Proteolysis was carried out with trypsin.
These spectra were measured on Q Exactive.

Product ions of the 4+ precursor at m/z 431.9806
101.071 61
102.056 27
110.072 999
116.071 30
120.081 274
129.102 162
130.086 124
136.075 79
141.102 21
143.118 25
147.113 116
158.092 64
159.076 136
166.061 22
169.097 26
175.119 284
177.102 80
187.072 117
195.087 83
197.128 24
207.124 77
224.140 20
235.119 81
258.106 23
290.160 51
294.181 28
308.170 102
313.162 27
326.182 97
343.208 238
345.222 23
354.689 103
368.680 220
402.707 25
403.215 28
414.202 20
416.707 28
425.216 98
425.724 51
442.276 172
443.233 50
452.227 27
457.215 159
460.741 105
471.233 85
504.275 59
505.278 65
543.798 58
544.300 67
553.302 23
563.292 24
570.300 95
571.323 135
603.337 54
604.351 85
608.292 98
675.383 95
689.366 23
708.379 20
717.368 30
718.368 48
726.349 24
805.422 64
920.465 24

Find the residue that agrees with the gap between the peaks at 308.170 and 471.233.
It works out to 163.063, which fits tyrosine (Y) (residue mass 163.063).

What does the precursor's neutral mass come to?
1723.893 Da, found by subtracting 1.00728 from the m/z and multiplying the difference by 4.

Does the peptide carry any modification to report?
No, nothing to report.

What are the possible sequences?
HGLYHQLAPHEVPAR
Certainty: confident

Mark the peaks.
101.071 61 imm(Q)
102.056 27 imm(E)
110.072 999 imm(H)
116.071 30 unknown
120.081 274 unknown
129.102 162 unknown
130.086 124 unknown
136.075 79 imm(Y)
141.102 21 internal AP-CO
143.118 25 unknown
147.113 116 unknown
158.092 64 y1-NH3
159.076 136 unknown
166.061 22 unknown
169.097 26 internal AP
175.119 284 y1
177.102 80 unknown
187.072 117 unknown
195.087 83 b2
197.128 24 internal VP
207.124 77 internal PH-CO
224.140 20 unknown
235.119 81 internal PH
258.106 23 unknown
290.160 51 b3-H2O
294.181 28 unknown
308.170 102 b3
313.162 27 unknown
326.182 97 y3-NH3
343.208 238 y3
345.222 23 unknown
354.689 103 y6^2
368.680 220 b6^2
402.707 25 unknown
403.215 28 y7^2
414.202 20 unknown
416.707 28 b7-NH3^2
425.216 98 b7^2
425.724 51 unknown
442.276 172 y4
443.233 50 unknown
452.227 27 b8-NH3^2
457.215 159 unknown
460.741 105 b8^2
471.233 85 b4
504.275 59 unknown
505.278 65 unknown
543.798 58 unknown
544.300 67 unknown
553.302 23 y5-H2O
563.292 24 unknown
570.300 95 unknown
571.323 135 y5
603.337 54 unknown
604.351 85 unknown
608.292 98 b5
675.383 95 unknown
689.366 23 unknown
708.379 20 y6
717.368 30 unknown
718.368 48 unknown
726.349 24 unknown
805.422 64 y7
920.465 24 b8

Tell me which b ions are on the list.
b2, b3, b4, b5, b6, b7 and b8.